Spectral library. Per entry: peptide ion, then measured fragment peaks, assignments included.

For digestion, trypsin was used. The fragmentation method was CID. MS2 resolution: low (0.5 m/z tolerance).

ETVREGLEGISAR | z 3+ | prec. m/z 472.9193
199.20, 0.101
227.20, 0.138
246.21, 0.105 = y2
307.95, 0.062
316.63, 0.092 = y6^2
327.91, 0.119 = b6-H2O^2
333.32, 0.617 = y3
334.31, 0.063
384.32, 0.261 = b7-H2O^2
393.62, 0.136
394.32, 0.065
477.37, 0.078 = b9-H2O^2
503.30, 1.000 = y5
504.33, 0.167 = y5+i
505.24, 0.083
510.36, 0.064
533.99, 0.137 = b10-H2O^2
544.42, 0.097 = y10^2
577.42, 0.095 = b11-H2O^2
585.20, 0.075
594.07, 0.140 = y11^2
597.29, 0.106 = b5-H2O
604.23, 0.177
614.35, 0.109 = y6-H2O
632.38, 0.354 = y6
633.41, 0.070 = y6+i
639.43, 0.060
654.36, 0.624 = b6-H2O
655.37, 0.125 = b6-H2O+i
717.41, 0.487
718.42, 0.156
760.42, 0.188
761.44, 0.077
767.48, 0.390 = b7-H2O
768.47, 0.143 = b7-H2O+i
786.42, 0.122
831.55, 0.057
896.48, 0.085 = b8-H2O
953.53, 0.185 = b9-H2O
954.53, 0.057
Certainty: 99%

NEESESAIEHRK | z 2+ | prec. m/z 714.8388
312.28, 0.188
373.20, 0.203 = b3
440.35, 0.730 = y3
441.34, 0.355
442.33, 0.140
485.43, 0.620 = y8^2
504.33, 0.226
511.32, 0.141
513.35, 0.178
514.29, 0.390
515.24, 0.129
520.49, 0.157
528.92, 0.500 = y9^2
551.40, 0.246 = y4-H2O
554.20, 0.493
555.29, 0.143
568.38, 0.261
569.39, 1.000 = y4
570.35, 0.280 = y4+i
571.42, 0.160
584.52, 0.736
585.32, 0.293
624.28, 0.124
625.41, 0.191
633.22, 0.506
634.02, 0.238
635.29, 0.165
753.52, 0.471 = y6
822.60, 0.188 = y7-H2O
840.56, 0.864 = y7
841.61, 0.348 = y7+i
842.42, 0.133
928.64, 0.208
969.69, 0.221 = y8
1039.54, 0.131 = y9-NH3
1056.59, 0.526 = y9
1057.64, 0.269 = y9+i
1167.71, 0.123 = y10-H2O
1185.70, 0.209 = y10
1186.75, 0.148 = y10+i
Certainty: 99%

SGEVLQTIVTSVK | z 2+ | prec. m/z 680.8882
274.20, 0.182 = b3
333.34, 0.109 = y3
345.31, 0.060 = a4
355.27, 0.071 = b4-H2O
373.31, 0.189 = b4
434.37, 0.302 = y4
435.34, 0.048 = y4+i
441.37, 0.059
458.45, 0.077 = a5
468.38, 0.091 = b5-H2O
486.36, 0.325 = b5
533.38, 0.318 = y5
534.29, 0.048 = y5+i
535.56, 0.067 = y10-H2O^2
596.41, 0.074 = b6-H2O
597.33, 0.054
715.46, 0.066 = b7
747.57, 0.656 = y7
748.58, 0.171 = y7+i
810.54, 0.109 = b8-H2O
811.54, 0.044
828.47, 0.081 = b8
857.58, 0.168 = y8-H2O
858.57, 0.104
875.62, 1.000 = y8
876.61, 0.236 = y8+i
909.66, 0.062 = b9-H2O
927.54, 0.136 = b9
928.53, 0.066 = b9+i
970.68, 0.088 = y9-H2O
971.69, 0.065
988.70, 0.701 = y9
989.70, 0.216 = y9+i
1028.57, 0.094 = b10
1029.68, 0.047 = b10+i
1087.76, 0.168 = y10
1088.75, 0.092 = y10+i
1132.67, 0.059
1133.67, 0.093
1196.69, 0.067 = b12-H2O
Certainty: 99%

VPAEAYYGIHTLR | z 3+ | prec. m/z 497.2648
169.06, 0.082 = a2
263.68, 0.102 = y4^2
267.18, 0.085
339.33, 0.129
340.27, 0.090
341.36, 0.072
365.35, 0.075 = y9^3
366.28, 0.090
367.27, 0.113
368.30, 0.077
369.25, 0.074
404.42, 0.070
511.92, 0.113 = y8^2
522.90, 0.301
526.29, 0.195 = y4
547.48, 0.288 = y9^2
579.46, 0.288
602.94, 0.299 = y10-H2O^2
606.32, 0.151
607.34, 0.331
608.32, 0.456
609.28, 0.203
611.94, 0.579 = y10^2
615.03, 0.122
621.25, 0.108
638.47, 0.121 = y11-H2O^2
647.51, 1.000 = y11^2
658.59, 0.105 = b12^2
696.08, 0.599 = y12^2
697.19, 0.067
706.42, 0.070
707.42, 0.132
763.43, 0.107
764.45, 0.214
765.42, 0.125
807.45, 0.196
808.43, 0.123
843.41, 0.135
844.45, 0.096
859.54, 0.067 = y7
Certainty: 99%

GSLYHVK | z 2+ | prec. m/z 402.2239
129.15, 0.055 = y1-H2O
130.11, 0.050
147.10, 0.076 = y1
170.03, 0.040
173.12, 0.044
185.14, 0.045
201.12, 0.051
209.17, 0.037
212.15, 0.036
237.16, 0.119
240.17, 0.143 = b3-H2O
246.23, 0.120 = y2
249.21, 0.047
258.22, 0.042 = b3
311.25, 0.041
312.47, 0.047
321.38, 0.040
383.34, 0.070 = y3
439.20, 0.047
457.23, 0.068
475.29, 0.052
518.25, 0.050
519.35, 0.043
528.27, 0.092 = y4-H2O
540.26, 0.048 = b5-H2O
546.30, 1.000 = y4
547.29, 0.243 = y4+i
558.27, 0.106 = b5
559.23, 0.041 = b5+i
576.32, 0.080
585.33, 0.036
588.31, 0.111
617.37, 0.120
618.38, 0.122
633.33, 0.040
639.39, 0.109 = b6-H2O
657.37, 0.163 = b6
658.38, 0.086 = b6+i
659.41, 0.339 = y5
660.38, 0.113 = y5+i
Certainty: 99%